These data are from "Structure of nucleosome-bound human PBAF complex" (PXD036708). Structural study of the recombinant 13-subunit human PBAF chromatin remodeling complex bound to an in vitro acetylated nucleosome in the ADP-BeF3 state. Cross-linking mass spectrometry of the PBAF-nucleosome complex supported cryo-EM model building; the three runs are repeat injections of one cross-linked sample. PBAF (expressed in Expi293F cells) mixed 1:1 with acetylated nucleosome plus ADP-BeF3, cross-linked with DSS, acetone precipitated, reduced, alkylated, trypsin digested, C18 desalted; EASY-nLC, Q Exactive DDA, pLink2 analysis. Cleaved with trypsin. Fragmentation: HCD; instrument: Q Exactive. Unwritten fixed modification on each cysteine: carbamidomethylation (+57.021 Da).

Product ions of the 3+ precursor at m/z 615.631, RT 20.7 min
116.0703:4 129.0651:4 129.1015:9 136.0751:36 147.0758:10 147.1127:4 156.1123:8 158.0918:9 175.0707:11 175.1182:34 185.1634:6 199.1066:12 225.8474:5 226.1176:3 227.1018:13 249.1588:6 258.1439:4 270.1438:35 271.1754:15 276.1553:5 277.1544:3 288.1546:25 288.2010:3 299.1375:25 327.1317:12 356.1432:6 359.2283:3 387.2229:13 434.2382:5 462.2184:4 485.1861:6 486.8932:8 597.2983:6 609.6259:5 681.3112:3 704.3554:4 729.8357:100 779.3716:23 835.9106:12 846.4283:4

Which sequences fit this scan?
* SSIVPEEEQAANKGEEK | 0.99

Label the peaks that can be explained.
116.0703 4 unassigned
129.0651 4 unassigned
129.1015 9 y1-H2O
136.0751 36 unassigned
147.0758 10 a2
147.1127 4 y1
156.1123 8 unassigned
158.0918 9 unassigned
175.0707 11 b2
175.1182 34 unassigned
185.1634 6 unassigned
199.1066 12 internal-PE-CO
225.8474 5 unassigned
226.1176 3 unassigned
227.1018 13 internal-PE
249.1588 6 unassigned
258.1439 4 y2-H2O
270.1438 35 b3-H2O
271.1754 15 unassigned
276.1553 5 y2
277.1544 3 unassigned
288.1546 25 b3
288.2010 3 unassigned
299.1375 25 unassigned
327.1317 12 unassigned
356.1432 6 internal-PEE
359.2283 3 a4
387.2229 13 b4
434.2382 5 unassigned
462.2184 4 y4
485.1861 6 internal-PEEE
486.8932 8 unassigned
597.2983 6 unassigned
609.6259 5 precursor-H2O³⁺
681.3112 3 y12²⁺
704.3554 4 y6
729.8357 100 y13²⁺
779.3716 23 y14²⁺
835.9106 12 y15²⁺
846.4283 4 y8

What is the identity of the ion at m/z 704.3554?
Peak at m/z 704.3554, assigned y6: the last 6 residues (NKGEEK), charge 1+.